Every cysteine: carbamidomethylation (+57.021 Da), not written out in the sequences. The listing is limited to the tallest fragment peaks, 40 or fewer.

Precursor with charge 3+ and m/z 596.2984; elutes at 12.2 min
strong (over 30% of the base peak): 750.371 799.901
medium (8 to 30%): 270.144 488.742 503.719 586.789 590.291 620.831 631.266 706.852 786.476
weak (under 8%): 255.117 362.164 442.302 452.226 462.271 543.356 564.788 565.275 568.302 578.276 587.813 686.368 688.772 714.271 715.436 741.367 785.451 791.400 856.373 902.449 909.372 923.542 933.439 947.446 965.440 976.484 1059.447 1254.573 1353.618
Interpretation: STVSGDTSEHAATTPVVK
Chance of being right: 99%
Chemical formula: C74H123N21O30
Precursor error: -0.6 ppm
Share of listed intensity explained: 62%
Cleavages seen: 9 of 17
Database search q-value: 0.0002
From protein: Glycosyl transferase, group 1 (MXAN_2992, Q1D822)
Observed mass: 1785.873 Da
Peptide ends: one end was not made by the enzyme
Residues the ladder does not order: S1-T2, G5-D6, T7-E9, A12-T13, P15-K18
Ion assignments: 270.14 [b3-H2O] | 442.30 [y4] | 462.27 [y9 2+] | 543.36 [y5] | 590.29 [precursor-H2O 3+] | 620.83 [y12 2+] | 706.85 [y14 2+] | 715.44 [y7] | 741.37 [y15-H2O 2+] | 750.37 [y15 2+] | 786.48 [y8] | 791.40 [y16-NH3 2+] | 799.90 [y16 2+] | 923.54 [y9]

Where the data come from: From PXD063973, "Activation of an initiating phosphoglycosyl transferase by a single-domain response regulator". In terms of species, the sample is from Myxococcus xanthus DK 1622. Recorded for this sample: strain: DK1622 background; material: cells. The proteins were cleaved with trypsin. Instrument used: Orbitrap Exploris 480. Fragmentation used: HCD.